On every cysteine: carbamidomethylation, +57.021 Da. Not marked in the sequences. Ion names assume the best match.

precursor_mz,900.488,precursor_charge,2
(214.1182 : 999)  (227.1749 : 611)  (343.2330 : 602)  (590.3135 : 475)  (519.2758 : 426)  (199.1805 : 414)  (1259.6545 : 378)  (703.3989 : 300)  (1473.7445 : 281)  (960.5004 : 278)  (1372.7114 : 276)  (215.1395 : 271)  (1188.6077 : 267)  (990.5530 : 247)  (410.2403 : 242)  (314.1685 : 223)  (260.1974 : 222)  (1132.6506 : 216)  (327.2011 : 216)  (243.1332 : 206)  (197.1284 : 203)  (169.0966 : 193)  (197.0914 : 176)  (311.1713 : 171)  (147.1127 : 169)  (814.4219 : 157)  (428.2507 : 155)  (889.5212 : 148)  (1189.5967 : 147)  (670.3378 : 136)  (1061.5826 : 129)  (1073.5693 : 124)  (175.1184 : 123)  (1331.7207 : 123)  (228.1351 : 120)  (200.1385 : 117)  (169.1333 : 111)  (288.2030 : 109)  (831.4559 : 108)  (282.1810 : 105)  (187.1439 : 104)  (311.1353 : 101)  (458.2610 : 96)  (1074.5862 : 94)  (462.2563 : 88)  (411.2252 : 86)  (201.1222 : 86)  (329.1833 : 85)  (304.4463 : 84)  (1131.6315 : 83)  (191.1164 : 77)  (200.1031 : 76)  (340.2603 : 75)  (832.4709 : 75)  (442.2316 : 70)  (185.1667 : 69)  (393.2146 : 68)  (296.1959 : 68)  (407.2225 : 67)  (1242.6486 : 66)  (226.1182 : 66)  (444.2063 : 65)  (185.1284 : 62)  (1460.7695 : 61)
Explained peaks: y1 (147.1127), internal-LA (185.1284), internal-LT-28 (187.1439), b2-17 (197.0914), internal-LT-18 (197.1284), internal-NL-28 (200.1385), b2 (214.1182), internal-LT (215.1395), internal-NL (228.1351), internal-LE (243.1332), y2 (260.1974), internal-NLT-18 (311.1713), b3 (327.2011), internal-NLT (329.1833), y8-18(2+) (407.2225), b4-18 (410.2403), b4-17 (411.2252), b4 (428.2507), internal-EQLA (442.2316), y4 (462.2563), y5 (519.2758), y6 (590.3135), y7 (703.3989), y8-17 (814.4219), y8 (831.4559), y9 (960.5004), y10 (1073.5693), y11 (1188.6077), y12 (1259.6545), y13 (1372.7114)
Proposed peptides:
1. VNLTLADLEQLAGSDLK, probability 0.99
Modifications: none; Calculated monoisotopic mass: 1798.9676 Da; Matched intensity: 56%; Bond coverage: 14 of 16; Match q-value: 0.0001; Species: Homo sapiens; Neutral mass: 1798.961 Da

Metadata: Sample origin: Homo sapiens. Conditions of this sample: material: cells; extract: streptavidin pull-down of biotinylated proteins. Peptides were produced with trypsin as the protease. Instrument: Q Exactive HF. Where isotope peaks gave a fragment's charge, it was converted to its singly charged m/z.